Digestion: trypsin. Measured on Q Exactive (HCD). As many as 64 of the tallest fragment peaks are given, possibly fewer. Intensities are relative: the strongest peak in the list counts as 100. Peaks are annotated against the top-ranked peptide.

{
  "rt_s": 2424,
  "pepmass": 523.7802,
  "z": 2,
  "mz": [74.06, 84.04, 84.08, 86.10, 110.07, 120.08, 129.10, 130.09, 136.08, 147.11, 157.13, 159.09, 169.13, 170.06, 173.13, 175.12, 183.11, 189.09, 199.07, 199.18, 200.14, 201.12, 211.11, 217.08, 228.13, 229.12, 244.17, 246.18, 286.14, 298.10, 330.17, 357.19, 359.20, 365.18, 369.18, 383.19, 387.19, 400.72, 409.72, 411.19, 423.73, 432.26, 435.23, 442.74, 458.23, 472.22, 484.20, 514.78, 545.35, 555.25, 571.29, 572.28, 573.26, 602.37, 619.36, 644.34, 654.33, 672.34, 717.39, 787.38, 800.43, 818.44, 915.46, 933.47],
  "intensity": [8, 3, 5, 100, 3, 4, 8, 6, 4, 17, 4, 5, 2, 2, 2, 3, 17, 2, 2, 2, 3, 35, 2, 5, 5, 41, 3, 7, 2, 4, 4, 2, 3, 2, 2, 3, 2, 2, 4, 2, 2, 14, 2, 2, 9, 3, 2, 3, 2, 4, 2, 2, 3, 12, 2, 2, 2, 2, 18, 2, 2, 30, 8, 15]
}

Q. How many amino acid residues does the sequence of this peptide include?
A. Number of residues: 9.

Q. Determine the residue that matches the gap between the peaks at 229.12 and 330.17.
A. That is a gap of 101.05, so it matches threonine (T) (residue mass 101.05).

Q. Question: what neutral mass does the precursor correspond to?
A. By the relation M = (m/z − 1.00728) × 2, M is 1045.546 Da.

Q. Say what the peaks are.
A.
y1: 147.11
y2: 246.18
y3: 432.26
y4: 545.35
y5: 602.37
y6: 717.39
y6++: 359.20
y7: 818.44
y7++: 409.72
y8: 933.47
b2: 229.12
b3: 330.17
y1-H2O: 129.10
y1-NH3: 130.09
y7-H2O: 800.43
y7-H2O++: 400.72
y8-H2O: 915.46
y8-H2O++: 458.23
b2-H2O: 211.11
b5-H2O: 484.20
a2: 201.12
p-H2O++: 514.78
DT-CO internal: 189.09
DT-H2O internal: 199.07
DT internal: 217.08
GIW internal: 357.19
TN(+0.98)GI internal: 387.19
N(+0.98)GIW internal: 472.22
T immonium: 74.06
K-NH3 immonium: 84.08
L/I immonium: 86.10
W immonium: 159.09

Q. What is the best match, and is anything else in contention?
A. LDTN(+0.98)GIWVK
ID confidence: high
Alternative assignments: -

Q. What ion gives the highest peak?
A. The m/z 86.10 peak is L/I immonium, meaning the immonium ion of leucine or isoleucine.

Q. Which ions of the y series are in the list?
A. y1, y2, y3, y4, y5, y6, y7 and y8.